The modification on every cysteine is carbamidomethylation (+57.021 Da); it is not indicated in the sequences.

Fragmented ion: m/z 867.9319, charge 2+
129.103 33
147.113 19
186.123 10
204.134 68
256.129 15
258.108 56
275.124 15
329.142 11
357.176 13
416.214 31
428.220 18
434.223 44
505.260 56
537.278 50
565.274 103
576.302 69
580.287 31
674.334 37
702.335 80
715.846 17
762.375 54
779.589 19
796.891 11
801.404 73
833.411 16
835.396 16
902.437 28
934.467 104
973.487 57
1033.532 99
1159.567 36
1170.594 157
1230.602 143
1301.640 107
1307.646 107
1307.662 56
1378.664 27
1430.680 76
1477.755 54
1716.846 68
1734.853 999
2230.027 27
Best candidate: AADVAHHVTAWAAETGK (confident, 99%)
Mods: none
Chemical formula: C76H115N23O24
Calculated monoisotopic mass: 1733.8485 Da
Precursor mass error: +0.4 ppm
Taxon: Sordaria macrospora
Neutral mass: 1733.849 Da
Annotated peaks:
- 147.113: y1
- 204.134: y2
- 434.223: y4
- 505.260: y5
- 576.302: y6
- 762.375: y7
- 833.411: y8
- 934.467: y9
- 1033.532: y10
- 1170.594: y11
- 1307.646: y12
- 1477.755: y14
- 796.891: y15++
- 258.108: b3
- 357.176: b4
- 428.220: b5
- 565.274: b6
- 702.335: b7
- 801.404: b8
- 902.437: b9
- 973.487: b10
- 1159.567: b11
- 580.287: b11++
- 1230.602: b12
- 1301.640: b13
- 1430.680: b14
- 715.846: b14++
- 129.103: y1-H2O
- 186.123: y2-H2O
- 416.214: y4-H2O
- 537.278: a6
- 674.334: a7
- 1734.853: p
- 275.124: HH internal

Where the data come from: The biological source of the sample is Sordaria macrospora. Sample conditions: material: mycelium; medium: biomalt maize medium (BMM), liquid; time: 3 days growth; extract: anti-TagRFP-T pulldown, in-gel tryptic digest. The protease used was trypsin. Note that the instrument was Q Exactive HF. Fragment peaks have been charge-reduced to 1+ wherever their charge could be determined.